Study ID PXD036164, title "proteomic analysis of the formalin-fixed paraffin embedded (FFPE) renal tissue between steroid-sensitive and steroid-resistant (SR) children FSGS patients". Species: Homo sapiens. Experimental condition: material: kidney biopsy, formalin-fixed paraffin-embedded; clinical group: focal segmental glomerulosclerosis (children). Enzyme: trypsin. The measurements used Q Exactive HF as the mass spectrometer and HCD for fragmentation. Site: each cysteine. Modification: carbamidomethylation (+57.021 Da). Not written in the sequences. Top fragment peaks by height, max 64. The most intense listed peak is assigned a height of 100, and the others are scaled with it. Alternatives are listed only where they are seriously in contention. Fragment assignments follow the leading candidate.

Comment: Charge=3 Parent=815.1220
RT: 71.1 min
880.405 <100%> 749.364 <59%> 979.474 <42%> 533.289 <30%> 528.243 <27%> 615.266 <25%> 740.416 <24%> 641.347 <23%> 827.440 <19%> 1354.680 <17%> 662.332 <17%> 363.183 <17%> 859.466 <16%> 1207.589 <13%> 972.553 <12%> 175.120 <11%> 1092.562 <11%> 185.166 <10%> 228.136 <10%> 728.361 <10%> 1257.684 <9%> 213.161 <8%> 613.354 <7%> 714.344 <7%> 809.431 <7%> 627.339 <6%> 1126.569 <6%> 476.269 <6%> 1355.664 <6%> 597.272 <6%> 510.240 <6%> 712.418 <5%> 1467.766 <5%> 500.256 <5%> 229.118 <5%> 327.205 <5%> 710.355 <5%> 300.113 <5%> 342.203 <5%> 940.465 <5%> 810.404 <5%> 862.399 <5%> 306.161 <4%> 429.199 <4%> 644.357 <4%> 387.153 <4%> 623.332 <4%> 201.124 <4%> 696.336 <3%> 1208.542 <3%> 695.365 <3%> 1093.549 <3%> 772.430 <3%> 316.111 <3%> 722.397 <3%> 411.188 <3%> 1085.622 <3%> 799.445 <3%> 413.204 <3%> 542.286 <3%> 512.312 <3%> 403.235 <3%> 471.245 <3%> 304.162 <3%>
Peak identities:
175.120  y1
304.162  y2
403.235  y3
772.430  y6
859.466  y7
972.553  y8
1085.622  y9
1257.684  y11
228.136  b2
327.205  b3
627.339  y5-NH3
809.431  precursor-NH3^3+
Possible peptides: {"VQVLTAGSLM(+15.99)GLGDIISQQLVER": "90%"}
Modifications: oxidation on M10; Precursor mass error: +11.8 ppm; Intensity explained: 13%; Bonds covered: 10 of 22; Species: Homo sapiens; Neutral mass: 2442.344 Da
Apparently also in the isolation window: LVEEGIVSPSDLDLVMSEGLGMR [z=3] - b2 213.161, y2 306.161, b3 342.203, y3 363.183, b4 471.245, y4 476.269, y5 533.289, y6 662.332, y7 749.364, y8 880.405, y9 979.474, y10 1092.562, b11 1126.569, y11 1207.589, b13 1354.680, b14 1467.766